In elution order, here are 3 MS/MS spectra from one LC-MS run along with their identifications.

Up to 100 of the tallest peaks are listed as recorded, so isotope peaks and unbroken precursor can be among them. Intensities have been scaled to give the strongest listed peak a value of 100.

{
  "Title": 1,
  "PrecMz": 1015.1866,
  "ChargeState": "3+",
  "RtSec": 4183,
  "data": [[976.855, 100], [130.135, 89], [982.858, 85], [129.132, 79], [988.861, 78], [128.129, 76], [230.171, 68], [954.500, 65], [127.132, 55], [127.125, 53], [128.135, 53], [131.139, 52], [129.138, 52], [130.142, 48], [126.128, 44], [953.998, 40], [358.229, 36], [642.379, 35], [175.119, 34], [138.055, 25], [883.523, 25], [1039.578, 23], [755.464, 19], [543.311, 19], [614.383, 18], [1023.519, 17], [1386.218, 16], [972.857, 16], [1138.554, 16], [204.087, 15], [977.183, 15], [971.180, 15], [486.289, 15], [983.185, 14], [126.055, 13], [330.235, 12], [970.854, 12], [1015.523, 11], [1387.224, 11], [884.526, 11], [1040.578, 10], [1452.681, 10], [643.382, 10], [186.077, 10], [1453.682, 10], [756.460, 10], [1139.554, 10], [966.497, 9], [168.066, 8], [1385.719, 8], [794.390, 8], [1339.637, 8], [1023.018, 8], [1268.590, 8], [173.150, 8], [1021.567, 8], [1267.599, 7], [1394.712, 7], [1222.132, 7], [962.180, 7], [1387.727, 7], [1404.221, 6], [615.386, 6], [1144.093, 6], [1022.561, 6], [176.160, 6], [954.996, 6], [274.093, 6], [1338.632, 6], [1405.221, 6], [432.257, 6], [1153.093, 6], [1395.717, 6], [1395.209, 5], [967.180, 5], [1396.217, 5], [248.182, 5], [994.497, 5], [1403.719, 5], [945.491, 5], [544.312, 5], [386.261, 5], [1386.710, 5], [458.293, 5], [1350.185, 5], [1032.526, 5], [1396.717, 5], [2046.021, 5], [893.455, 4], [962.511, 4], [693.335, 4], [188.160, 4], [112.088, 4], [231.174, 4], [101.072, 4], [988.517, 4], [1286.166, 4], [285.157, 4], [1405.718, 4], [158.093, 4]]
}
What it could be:
1. [TMT6plex]-QQGVLQSS[Phospho]PK[TMT6plex]NAEGSTVTC[Carbamidomethyl]TGSIR - 99%
PTMs: a TMT 6/10/11-plex tag on the N-terminus, phosphorylation on S8, a TMT 6/10/11-plex tag on K10 and carbamidomethylation on C19
Matched intensity: 67%
Neutral mass: 3042.538 Da
Assigned peaks: 130.135 reporter, 129.132 reporter, 128.129 reporter, 230.171 cleaved tag, 954.500 y16++ M+1, 127.132 reporter, 127.125 reporter, 128.135 reporter, 131.139 reporter, 129.138 reporter, 130.142 reporter, 126.128 reporter, 953.998 y16++, 358.229 b1, 642.379 b4, 175.119 y1, 883.523 b6, 1039.578 b8-H3PO4, 755.464 b5, 543.311 b3, 614.383 a4, 1386.218 b23-H3PO4++, 1138.554 y11, 486.289 b2, 330.235 a1, 1387.224 b23-H3PO4++ M+2, 884.526 b6 M+1, 1040.578 b8-H3PO4 M+1, 1452.681 y14, 643.382 b4 M+1, 1453.682 y14 M+1, 756.460 b5 M+1, 1139.554 y11 M+1, 794.390 y7, 1339.637 y13 M+1, 1267.599 y12, 1387.727 b23-H3PO4++ M+3, 615.386 a4 M+1, 954.996 y16++ M+2, 1338.632 y13, 432.257 y4, 994.497 y9, 945.491 y16-NH3++, 544.312 b3 M+1, 1386.710 b23-H3PO4++ M+1, 458.293 a2, 893.455 y8, 693.335 y6, 112.088 imm R-NH3, 231.174 cleaved tag M+1, 101.072 imm Q, 988.517 y17-H3PO4++, 1286.166 b21-H3PO4++, 285.157 int(QGV), 158.093 y1-NH3

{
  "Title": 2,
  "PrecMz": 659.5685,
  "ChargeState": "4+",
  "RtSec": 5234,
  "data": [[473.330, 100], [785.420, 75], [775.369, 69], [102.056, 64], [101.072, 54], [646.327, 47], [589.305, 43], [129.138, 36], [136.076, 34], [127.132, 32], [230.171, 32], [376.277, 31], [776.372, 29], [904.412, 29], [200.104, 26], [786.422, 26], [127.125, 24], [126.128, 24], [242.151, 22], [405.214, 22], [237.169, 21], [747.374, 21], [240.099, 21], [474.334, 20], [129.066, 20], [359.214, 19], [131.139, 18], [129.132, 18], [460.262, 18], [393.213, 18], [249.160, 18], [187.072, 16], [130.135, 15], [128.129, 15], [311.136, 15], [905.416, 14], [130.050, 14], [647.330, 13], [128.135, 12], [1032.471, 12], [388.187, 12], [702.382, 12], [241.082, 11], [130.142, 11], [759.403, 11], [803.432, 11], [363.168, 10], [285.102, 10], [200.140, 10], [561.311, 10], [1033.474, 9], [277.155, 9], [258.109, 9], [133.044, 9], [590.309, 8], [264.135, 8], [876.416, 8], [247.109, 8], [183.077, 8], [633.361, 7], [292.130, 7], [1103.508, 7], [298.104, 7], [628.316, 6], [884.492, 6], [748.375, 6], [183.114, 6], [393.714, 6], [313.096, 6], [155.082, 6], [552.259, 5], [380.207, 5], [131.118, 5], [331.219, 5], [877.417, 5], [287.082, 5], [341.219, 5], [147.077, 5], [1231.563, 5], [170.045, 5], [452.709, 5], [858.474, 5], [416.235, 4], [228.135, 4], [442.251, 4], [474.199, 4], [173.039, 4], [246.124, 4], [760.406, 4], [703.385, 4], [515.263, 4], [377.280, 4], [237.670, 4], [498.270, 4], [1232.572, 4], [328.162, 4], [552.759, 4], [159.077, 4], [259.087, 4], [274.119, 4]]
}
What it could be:
1. [TMT6plex]-ETEGEEQAQYLQVTS[Phospho]C[Carbamidomethyl]PK[TMT6plex] - 95%
PTMs: a TMT 6/10/11-plex tag on the N-terminus, phosphorylation on S15, carbamidomethylation on C16 and a TMT 6/10/11-plex tag on K18
Matched intensity: 78%
Neutral mass: 2634.245 Da
Assigned peaks: 473.330 y2, 775.369 b5, 102.056 imm E, 101.072 imm Q, 646.327 b4, 589.305 b3, 129.138 reporter, 136.076 imm Y, 127.132 reporter, 230.171 cleaved tag, 376.277 y1, 776.372 b5 M+1, 904.412 b6, 200.104 int(QA), 127.125 reporter, 126.128 reporter, 242.151 int(LQ), 405.214 int(QYL), 237.169 y2++, 747.374 a5, 240.099 int(EQ-H2O), 474.334 y2 M+1, 359.214 b1, 131.139 reporter, 129.132 reporter, 460.262 b2, 249.160 int(YL-CO), 187.072 int(EG), 130.135 reporter, 128.129 reporter, 905.416 b6 M+1, 647.330 b4 M+1, 128.135 reporter, 1032.471 b7, 702.382 y4-H3PO4, 130.142 reporter, 803.432 y5-H3PO4, 363.168 int(AQY), 200.140 int(QV-CO), 561.311 a3, 1033.474 b7 M+1, 277.155 int(YL), 258.109 int(EQ), 133.044 imm C(cam), 590.309 b3 M+1, 264.135 int(QY-CO), 876.416 a6, 633.361 y3, 292.130 int(QY), 1103.508 b8, 628.316 b4-H2O, 748.375 a5 M+1, 331.219 a1, 877.417 a6 M+1, 341.219 int(LQV), 1231.563 b9, 228.135 int(QV), 442.251 b2-H2O, 703.385 y4-H3PO4 M+1, 377.280 y1 M+1, 237.670 y2++ M+1, 1232.572 b9 M+1, 328.162 int(QAQ), 159.077 int(EG-CO)

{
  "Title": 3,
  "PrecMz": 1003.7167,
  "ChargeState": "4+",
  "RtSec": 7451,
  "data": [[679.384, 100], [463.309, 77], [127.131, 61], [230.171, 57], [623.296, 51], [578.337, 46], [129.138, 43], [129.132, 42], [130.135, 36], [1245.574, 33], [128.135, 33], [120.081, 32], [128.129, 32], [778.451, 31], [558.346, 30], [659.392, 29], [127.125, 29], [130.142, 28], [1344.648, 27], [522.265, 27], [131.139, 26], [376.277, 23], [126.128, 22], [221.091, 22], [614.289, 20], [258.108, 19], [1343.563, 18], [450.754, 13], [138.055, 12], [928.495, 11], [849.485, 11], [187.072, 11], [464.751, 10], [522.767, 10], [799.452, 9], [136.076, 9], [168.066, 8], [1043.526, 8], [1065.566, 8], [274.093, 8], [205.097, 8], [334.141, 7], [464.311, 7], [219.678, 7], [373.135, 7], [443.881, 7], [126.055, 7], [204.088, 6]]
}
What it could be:
1. [TMT6plex]-LSQTAS[Phospho]EDSDVFGEADAIQNNGTSAEDTAVTDSK[TMT6plex] - 85%
PTMs: a TMT 6/10/11-plex tag on the N-terminus, phosphorylation on S6 and a TMT 6/10/11-plex tag on K34
Matched intensity: 82%
Neutral mass: 4010.838 Da
Assigned peaks: 679.384 y4, 463.309 y2, 127.131 reporter, 230.171 cleaved tag, 578.337 y3, 129.138 reporter, 129.132 reporter, 130.135 reporter, 1245.574 b10-H3PO4, 128.135 reporter, 120.081 imm F, 128.129 reporter, 778.451 y5, 558.346 b3, 659.392 b4, 127.125 reporter, 130.142 reporter, 1344.648 b11-H3PO4, 131.139 reporter, 376.277 y1, 126.128 reporter, 258.108 int(GEA), 1343.563 b10, 928.495 b7-H3PO4, 849.485 y6, 187.072 int(GE), 799.452 b6-H3PO4, 1043.526 b8-H3PO4, 1065.566 y8, 205.097 int(FG), 334.141 int(FGE), 464.311 y2 M+1, 373.135 int(GEAD)

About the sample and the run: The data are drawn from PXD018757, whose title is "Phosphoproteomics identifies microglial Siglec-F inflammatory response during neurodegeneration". Source species: Mus musculus. Phosphoproteomics of mouse models of neurodegeneration (CK-p25, 5XFAD, Tau P301S) in hippocampus and cortex, compared with wild-type or control mice. TMT-multiplexed peptides were enriched for phosphotyrosine, MAPK/CDK substrate motifs or global phosphopeptides. Urea lysis, trypsin digestion, TMT 6/10-plex labelling, pTyr IP plus IMAC, pSer/pThr motif IP, high-pH fractionation, Fe-NTA; nanoLC-MS/MS on Q Exactive Plus/HF-X Orbitrap, HCD. Recorded for this sample: method: TMT labelled, phosphopeptide enrichment, LC-MS/MS. Digested with trypsin. Acquired with HCD fragmentation.